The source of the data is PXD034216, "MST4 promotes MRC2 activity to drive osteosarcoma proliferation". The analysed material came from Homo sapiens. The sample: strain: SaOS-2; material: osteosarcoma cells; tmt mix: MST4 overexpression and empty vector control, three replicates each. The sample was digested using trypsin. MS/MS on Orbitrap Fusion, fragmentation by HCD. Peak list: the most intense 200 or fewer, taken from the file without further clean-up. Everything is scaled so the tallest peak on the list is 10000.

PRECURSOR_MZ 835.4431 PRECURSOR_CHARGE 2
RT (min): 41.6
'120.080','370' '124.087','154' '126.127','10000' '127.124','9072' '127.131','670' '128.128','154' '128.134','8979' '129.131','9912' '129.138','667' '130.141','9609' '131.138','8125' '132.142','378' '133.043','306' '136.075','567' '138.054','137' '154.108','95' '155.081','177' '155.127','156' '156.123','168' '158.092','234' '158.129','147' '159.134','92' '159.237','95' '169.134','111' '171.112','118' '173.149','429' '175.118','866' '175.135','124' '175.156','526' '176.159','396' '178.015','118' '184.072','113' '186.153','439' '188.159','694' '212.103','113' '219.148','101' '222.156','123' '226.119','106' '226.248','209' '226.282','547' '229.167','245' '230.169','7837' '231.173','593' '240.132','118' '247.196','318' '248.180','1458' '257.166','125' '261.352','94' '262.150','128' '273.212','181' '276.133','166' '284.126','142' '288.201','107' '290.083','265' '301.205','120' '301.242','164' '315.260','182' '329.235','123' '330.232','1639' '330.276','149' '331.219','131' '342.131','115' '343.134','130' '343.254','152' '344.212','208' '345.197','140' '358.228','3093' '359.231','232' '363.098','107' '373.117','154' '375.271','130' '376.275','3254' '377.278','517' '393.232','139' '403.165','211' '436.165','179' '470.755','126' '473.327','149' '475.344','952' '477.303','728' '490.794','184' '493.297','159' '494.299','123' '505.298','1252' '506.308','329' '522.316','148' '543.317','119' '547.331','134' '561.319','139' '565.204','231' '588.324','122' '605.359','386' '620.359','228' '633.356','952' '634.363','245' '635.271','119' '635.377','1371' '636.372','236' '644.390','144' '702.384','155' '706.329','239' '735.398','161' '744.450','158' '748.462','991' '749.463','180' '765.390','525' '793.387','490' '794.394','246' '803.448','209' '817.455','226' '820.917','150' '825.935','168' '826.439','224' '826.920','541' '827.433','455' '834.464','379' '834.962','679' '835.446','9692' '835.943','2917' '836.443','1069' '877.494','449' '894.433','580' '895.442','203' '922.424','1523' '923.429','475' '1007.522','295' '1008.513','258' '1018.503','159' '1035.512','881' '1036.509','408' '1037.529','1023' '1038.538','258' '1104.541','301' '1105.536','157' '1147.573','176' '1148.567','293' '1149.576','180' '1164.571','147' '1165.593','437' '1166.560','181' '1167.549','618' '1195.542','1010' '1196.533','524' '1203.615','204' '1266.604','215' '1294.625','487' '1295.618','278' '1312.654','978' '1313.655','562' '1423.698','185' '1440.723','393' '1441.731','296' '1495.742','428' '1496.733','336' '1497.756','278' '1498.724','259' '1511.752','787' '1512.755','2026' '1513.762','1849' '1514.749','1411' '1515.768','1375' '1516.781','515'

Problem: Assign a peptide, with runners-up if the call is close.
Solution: [+229.1629]-QFQC[+57.0215]ELC[+57.0215]VK[+229.1629]
Probability: 99%

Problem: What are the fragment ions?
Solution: imm. F (120.080); tag reporter (126.127); tag reporter (127.124); tag reporter (127.131); tag reporter (128.128); tag reporter (128.134); tag reporter (129.131); tag reporter (129.138); tag reporter (130.141); tag reporter (131.138); tag reporter iso1 (132.142); imm. C(cam) (133.043); whole tag (230.169); whole tag iso1 (231.173); internal-FQ (276.133); internal-C[+57.0215]E (290.083); a1 (330.232); b1 (358.228); b1 iso1 (359.231); y1 (376.275); y1 iso1 (377.278); internal-C[+57.0215]EL (403.165); internal-FQC[+57.0215] (436.165); y2 (475.344); a2 (477.303); b2 (505.298); internal-FQC[+57.0215]E (565.204); a3 (605.359); b3 (633.356); b3 iso1 (634.363); y3 (635.377); y4 (748.462); y4 iso1 (749.463); a4 (765.390); b4 (793.387); b4 iso1 (794.394); precursor-H2O++ (826.439); precursor-NH3++ (826.920); precursor++ (835.446); precursor++ iso1 (835.943); precursor++ iso2 (836.443); y5 (877.494); a5 (894.433); a5 iso1 (895.442); b5 (922.424); b5 iso1 (923.429); a6 (1007.522); b6 (1035.512); b6 iso1 (1036.509); y6 (1037.529); y6 iso1 (1038.538); y7-H2O (1147.573); y7-NH3 (1148.567); y7-NH3 iso1 (1149.576); y7 (1165.593); a7 (1167.549); b7 (1195.542); b8 (1294.625); b8 iso1 (1295.618); y8 (1312.654); y8 iso1 (1313.655)

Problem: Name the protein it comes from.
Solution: Zinc finger and BTB domain-containing protein 11 (ZBTB11, O95625), residues 706 to 714.

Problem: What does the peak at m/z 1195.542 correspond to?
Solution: m/z 1195.542 corresponds to b7, i.e. the first 7 residues (QFQCELC), charge 1+.

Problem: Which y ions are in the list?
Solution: y1, y2, y3, y4, y5, y6, y7 and y8.